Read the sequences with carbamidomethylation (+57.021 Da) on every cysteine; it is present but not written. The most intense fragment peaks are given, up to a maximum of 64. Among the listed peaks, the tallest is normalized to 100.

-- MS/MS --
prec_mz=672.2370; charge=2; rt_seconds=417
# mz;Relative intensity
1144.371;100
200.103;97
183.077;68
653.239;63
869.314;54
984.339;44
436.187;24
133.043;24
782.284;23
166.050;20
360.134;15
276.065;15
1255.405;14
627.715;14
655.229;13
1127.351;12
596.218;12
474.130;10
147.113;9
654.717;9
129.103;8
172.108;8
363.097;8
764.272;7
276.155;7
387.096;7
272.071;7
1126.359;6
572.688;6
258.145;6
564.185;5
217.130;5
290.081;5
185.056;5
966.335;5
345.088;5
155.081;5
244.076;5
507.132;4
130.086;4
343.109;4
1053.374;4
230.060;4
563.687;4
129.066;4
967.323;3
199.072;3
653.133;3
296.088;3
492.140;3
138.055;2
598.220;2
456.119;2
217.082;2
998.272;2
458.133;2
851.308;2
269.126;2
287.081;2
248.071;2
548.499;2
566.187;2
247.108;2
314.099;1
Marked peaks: 147.11 (y(1)); 276.16 (y(2)); 436.19 (y(3)); 596.22 (y(4)); 782.28 (y(6)); 869.31 (y(7)); 984.34 (y(8)); 1144.37 (y(9)); 572.69 (y(9)++); 200.10 (b(2)); 360.13 (b(3)); 129.10 (y(1)-H2O); 130.09 (y(1)-NH3); 258.15 (y(2)-H2O); 764.27 (y(6)-H2O); 851.31 (y(7)-H2O); 966.34 (y(8)-H2O); 967.32 (y(8)-NH3); 1126.36 (y(9)-H2O); 1127.35 (y(9)-NH3); 563.69 (y(9)-H2O++); 1255.41 (y(10)-NH3); 627.72 (y(10)-H2O++); 183.08 (b(2)-NH3); 343.11 (b(3)-NH3); 458.13 (b(4)-NH3); 172.11 (a(2)); 248.07 (internal CD-CO); 272.07 (internal EC-H2O); 276.07 (internal CD); 290.08 (internal EC); 345.09 (internal CDS-H2O); 363.10 (internal CDS); 507.13 (internal GECC); 133.04 (imm. C(cam))
Proposed sequence: AQCDSGECCEK
Certainty: fairly confident
Calculated mass: 1342.4588 Da
Precursor error: +0.5 ppm
Bonds covered: 8 of 10
Protein: Snake venom metalloproteinase-disintegrin-like mocarhagin (Q10749)
Residues: 446-456
Observed mass: 1342.459 Da
Residues whose order the peaks leave open: A1-Q2, G6-E7

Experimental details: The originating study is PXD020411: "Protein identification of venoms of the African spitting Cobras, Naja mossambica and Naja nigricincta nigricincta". Species listed for the study: Naja mossambica and Naja nigricincta nigricincta. Conditions of this sample: material: venom; extract: unstained SDS-PAGE, in-gel trypsin digestion; method: DDA re-run with precursor exclusion list. Digest: trypsin.